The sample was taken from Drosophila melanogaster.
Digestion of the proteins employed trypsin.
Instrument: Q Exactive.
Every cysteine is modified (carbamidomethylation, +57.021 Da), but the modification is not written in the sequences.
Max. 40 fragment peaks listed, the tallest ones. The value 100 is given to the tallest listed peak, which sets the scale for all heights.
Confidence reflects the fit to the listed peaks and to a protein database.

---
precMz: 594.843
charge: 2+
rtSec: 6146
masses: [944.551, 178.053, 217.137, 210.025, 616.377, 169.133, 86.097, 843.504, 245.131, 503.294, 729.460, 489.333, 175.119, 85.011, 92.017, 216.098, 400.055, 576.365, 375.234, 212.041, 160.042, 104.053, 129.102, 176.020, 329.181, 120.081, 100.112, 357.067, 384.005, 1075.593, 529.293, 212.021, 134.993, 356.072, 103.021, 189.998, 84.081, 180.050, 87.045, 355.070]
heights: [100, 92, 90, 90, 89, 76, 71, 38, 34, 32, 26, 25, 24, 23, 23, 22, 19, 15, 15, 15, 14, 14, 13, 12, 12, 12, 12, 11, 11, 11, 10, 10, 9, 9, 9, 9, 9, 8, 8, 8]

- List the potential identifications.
  1) LMTNILQTVR - firm, 99%

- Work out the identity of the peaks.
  {"944.551": "y8", "217.137": "a2", "616.377": "y5", "86.097": "imm. L/I", "843.504": "y7", "245.131": "b2", "503.294": "y4", "729.460": "y6", "175.119": "y1", "216.098": "int TN", "375.234": "y3", "104.053": "imm. M", "329.181": "int TNI", "1075.593": "y9", "529.293": "y9-H2O^2"}

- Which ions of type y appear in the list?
  y1, y3, y4, y5, y6, y7, y8 and y9.

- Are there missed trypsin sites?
  No, none.

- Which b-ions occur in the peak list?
  b2.